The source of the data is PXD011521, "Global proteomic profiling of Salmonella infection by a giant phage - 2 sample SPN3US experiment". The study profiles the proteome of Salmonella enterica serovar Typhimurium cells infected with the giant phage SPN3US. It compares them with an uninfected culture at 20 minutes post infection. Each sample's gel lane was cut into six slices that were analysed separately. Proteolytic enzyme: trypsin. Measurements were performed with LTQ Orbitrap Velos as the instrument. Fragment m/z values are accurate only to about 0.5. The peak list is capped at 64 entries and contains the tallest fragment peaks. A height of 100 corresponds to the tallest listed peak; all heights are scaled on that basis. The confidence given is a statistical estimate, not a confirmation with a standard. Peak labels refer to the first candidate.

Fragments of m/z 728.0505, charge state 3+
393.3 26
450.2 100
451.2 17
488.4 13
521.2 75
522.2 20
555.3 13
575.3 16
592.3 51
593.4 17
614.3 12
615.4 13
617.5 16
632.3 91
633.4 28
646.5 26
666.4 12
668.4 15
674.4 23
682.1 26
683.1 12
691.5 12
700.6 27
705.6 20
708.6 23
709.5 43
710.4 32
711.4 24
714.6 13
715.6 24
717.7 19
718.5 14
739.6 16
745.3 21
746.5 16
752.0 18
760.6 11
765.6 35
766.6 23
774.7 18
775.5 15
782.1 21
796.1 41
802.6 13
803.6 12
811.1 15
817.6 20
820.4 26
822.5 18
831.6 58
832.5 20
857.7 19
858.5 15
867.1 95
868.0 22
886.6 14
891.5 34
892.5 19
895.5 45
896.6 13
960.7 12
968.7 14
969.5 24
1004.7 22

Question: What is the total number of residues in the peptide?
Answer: Residues: 21.

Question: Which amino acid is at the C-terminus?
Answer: Arginine (R).

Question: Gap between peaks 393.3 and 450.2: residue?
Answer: The residue mass of glycine (G) is 57.0, which matches the gap of 56.9.

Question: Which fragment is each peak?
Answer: y3 (393.3); y4 (450.2); y4 isotope (451.2); y5 (521.2); y5 isotope (522.2); y6-NH3 (575.3); y6 (592.3); y6 isotope (593.4); b12 2+ (646.5); y13 2+ (674.4); b13 2+ (682.1); b14 2+ (739.6); b15 2+ (796.1); y8 (820.4); b16 2+ (831.6); b17 2+ (867.1); y9 (891.5); y9 isotope (892.5); b18 2+ (895.5); b20 2+ or y10 (1004.7)

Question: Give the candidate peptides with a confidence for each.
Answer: VHIGLESVDDLIADLAAGFAR
Confidence: 99%